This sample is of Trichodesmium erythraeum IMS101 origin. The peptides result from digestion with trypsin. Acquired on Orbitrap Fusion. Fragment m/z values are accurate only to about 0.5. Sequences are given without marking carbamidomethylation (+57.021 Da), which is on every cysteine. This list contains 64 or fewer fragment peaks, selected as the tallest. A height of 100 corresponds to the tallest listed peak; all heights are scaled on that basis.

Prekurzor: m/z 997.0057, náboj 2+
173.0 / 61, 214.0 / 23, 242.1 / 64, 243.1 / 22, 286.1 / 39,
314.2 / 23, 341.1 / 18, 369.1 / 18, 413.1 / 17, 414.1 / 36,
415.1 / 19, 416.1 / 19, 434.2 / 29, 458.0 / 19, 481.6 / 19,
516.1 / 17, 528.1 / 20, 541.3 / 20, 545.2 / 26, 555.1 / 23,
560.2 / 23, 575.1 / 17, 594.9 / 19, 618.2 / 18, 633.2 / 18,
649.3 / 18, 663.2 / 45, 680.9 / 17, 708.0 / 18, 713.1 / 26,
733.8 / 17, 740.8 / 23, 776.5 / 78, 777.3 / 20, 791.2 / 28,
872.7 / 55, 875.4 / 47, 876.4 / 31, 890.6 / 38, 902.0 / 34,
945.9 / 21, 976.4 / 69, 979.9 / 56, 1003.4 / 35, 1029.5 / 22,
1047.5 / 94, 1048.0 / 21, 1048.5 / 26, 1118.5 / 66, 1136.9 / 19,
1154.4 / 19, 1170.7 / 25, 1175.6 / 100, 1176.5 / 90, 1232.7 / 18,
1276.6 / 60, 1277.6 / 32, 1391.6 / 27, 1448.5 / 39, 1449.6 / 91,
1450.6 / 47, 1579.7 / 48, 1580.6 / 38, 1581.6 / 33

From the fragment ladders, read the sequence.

With a charge of 2+, the precursor at m/z 997.0057 amounts to 1991.997 Da as a neutral molecule.

The y series is read from the C-terminus and starts from water plus a proton (19.018):
y(n) 434.2: +415.2 = a gap (residues unknown)
y(n) 663.2: +229.0 = perhaps D + N, or K/Q + T (order unknown)
y(n) 776.5: +113.3 = L/I
y(n) 875.4: +98.9 = V
y(n) 976.4: +101.0 = T
y(n) 1047.5: +71.1 = A
y(n) 1118.5: +71.0 = A
y(n) 1175.6: +57.1 = G
y(n) 1276.6: +101.0 = T
y(n) 1391.6: +115.0 = D
y(n) 1448.5: +56.9 = G
y(n) 1579.7: +131.2 = M
From the last y ion to the intact peptide (MH+): 413.3 = a gap (residues unknown)

The b series goes from the N-terminus, and its starting value is a proton (1.007):
b2 173.0: +172.0 = perhaps A + T, or D + G (order unknown)
b3 286.1: +113.1 = L/I
b4 414.1: +128.0 = K/Q
b5 545.2: +131.1 = M

These steps get as far as [gap 172.0]L(K/Q)MGDTGAATVL[gap 229.0][gap 415.2], leaving the gaps open. Read L as L or I.

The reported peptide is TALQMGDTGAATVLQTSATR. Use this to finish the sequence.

TA weighs 172.085, for the gap of 172.0.
QT weighs 229.106, for the gap of 229.0.
SATR weighs 415.218, for the gap of 415.2.
Peptide mass: 1991.995 Da (calculated).

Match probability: 0.99
Annotation:
ion	m/z
b2	173.0
b3	286.1
b4	414.1
y4-H2O	416.1
y4	434.2
b5-NH3	528.1
b5	545.2
y11^2	560.2
y6	663.2
y7	776.5
y7 isotope	777.3
y8	875.4
y8 isotope	876.4
y9	976.4
y10-H2O	1029.5
y10	1047.5
y11	1118.5
y12	1175.6
y12 isotope	1176.5
y13	1276.6
y13 isotope	1277.6
y14	1391.6
y15	1448.5
y16	1579.7
y16 isotope	1580.6